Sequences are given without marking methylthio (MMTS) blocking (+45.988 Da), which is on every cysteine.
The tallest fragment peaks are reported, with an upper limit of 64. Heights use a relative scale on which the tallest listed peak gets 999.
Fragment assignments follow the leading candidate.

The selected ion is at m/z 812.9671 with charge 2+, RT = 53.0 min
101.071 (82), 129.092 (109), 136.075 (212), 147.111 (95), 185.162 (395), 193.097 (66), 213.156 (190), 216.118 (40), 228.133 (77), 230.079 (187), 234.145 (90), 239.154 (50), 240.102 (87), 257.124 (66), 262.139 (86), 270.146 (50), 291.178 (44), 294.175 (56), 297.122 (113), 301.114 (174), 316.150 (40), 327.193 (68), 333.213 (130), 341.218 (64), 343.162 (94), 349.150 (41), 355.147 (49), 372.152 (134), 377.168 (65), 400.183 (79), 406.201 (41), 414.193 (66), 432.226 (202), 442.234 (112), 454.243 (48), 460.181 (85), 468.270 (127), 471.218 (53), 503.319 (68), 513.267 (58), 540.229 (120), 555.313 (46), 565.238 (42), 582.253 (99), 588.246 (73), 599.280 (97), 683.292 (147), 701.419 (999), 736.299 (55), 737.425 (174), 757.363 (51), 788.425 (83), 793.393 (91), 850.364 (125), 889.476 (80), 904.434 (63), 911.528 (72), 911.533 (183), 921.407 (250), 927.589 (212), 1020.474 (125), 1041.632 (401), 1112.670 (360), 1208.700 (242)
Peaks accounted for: 147.111 y1 +K; 234.145 y2 +S; 333.213 y3 +V; 503.319 y5 +AV; 701.419 y7 +PT; 927.589 y9 +IL; 1041.632 y10 +N; 1112.670 y11 +A; 442.234 b4; 513.267 b5 +A; 185.162 a2; 257.124 int AAN; 270.146 int PTA; 301.114 int NDA; 341.218 int NIL; 343.162 int IND; 372.152 int NDAA; 555.313 int PTAVVS
Interpretation: VINDAANILPTAVVSK
Reliability: 0.99
Modified residues: none
Chemical formula: C72H125N19O23
Calculated monoisotopic mass: 1623.9196 Da
Precursor error: +0.0 ppm
Share of listed intensity explained: 44%
Backbone bonds with an ion: 9 of 15
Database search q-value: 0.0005
Precursor neutral mass: 1623.920 Da
Termini: one end was not made by the enzyme

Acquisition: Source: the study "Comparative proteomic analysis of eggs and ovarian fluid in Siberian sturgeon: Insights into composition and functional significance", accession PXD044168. Material from Acipenser baerii was analysed. The protein sample was treated with trypsin for digestion. Analysis was carried out on Orbitrap Exploris 480.